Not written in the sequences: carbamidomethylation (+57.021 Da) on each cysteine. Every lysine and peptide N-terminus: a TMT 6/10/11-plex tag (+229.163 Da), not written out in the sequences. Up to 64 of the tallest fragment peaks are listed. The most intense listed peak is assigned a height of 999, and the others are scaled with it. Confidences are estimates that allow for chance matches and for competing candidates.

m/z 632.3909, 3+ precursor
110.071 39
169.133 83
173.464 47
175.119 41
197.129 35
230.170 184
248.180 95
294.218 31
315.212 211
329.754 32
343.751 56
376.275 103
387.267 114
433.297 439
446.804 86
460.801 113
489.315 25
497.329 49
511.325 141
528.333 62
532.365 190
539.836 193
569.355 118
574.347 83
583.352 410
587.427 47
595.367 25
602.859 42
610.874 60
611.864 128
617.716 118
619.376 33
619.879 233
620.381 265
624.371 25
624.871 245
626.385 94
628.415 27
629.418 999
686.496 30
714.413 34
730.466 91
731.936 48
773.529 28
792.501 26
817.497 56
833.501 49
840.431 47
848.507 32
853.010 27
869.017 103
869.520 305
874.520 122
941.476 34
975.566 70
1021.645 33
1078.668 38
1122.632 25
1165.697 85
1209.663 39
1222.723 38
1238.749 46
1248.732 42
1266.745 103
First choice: KVSFTGSTPVGK
Match confidence: secure, 99%
Mods: only the fixed ones
Elemental formula: C78[13C]12H150N17[15N]3O23
Calculated mass: 1894.1496 Da
Explained intensity: 67%
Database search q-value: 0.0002
Source protein: Succinate-semialdehyde dehydrogenase (CTHT_0073510, G0SHV5)
Residues whose order the peaks leave open: none
Peak assignments: int(PV-CO) 169.133, int(PV) 197.129, whole tag 230.170, b1²⁺ 294.218, y4²⁺ 315.212, b2²⁺ 343.751, y1 376.275, b3²⁺ 387.267, y2 433.297, b4²⁺ 460.801, b5²⁺ 511.325, y3 532.365, b6²⁺ 539.836, b7-H2O²⁺ 574.347, b7²⁺ 583.352, b1 587.427, b8-H2O²⁺ 624.871, p-H2O³⁺ 626.385, y4 629.418, b2 686.496, y5 730.466, b10²⁺ 731.936, b3 773.529, y6 817.497, y7 874.520, y8 975.566, b5 1021.645, b6 1078.668, y9 1122.632, b7 1165.697, y10 1209.663, a8 1238.749, b8-H2O 1248.732, b8 1266.745

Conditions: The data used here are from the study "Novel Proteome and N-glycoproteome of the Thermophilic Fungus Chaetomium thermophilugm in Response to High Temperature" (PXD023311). The sample analysed here came from Thermochaetoides thermophila. Sample details: strain: CGMCC 3.17990; material: mycelium; medium: CCM medium; time: 3 days growth; temperature: 30, 50 and 55 °C mixed in one TMT set; fraction: 15. The sample was digested using trypsin. The mass spectrometer used was Q Exactive Plus, with HCD as the fragmentation method.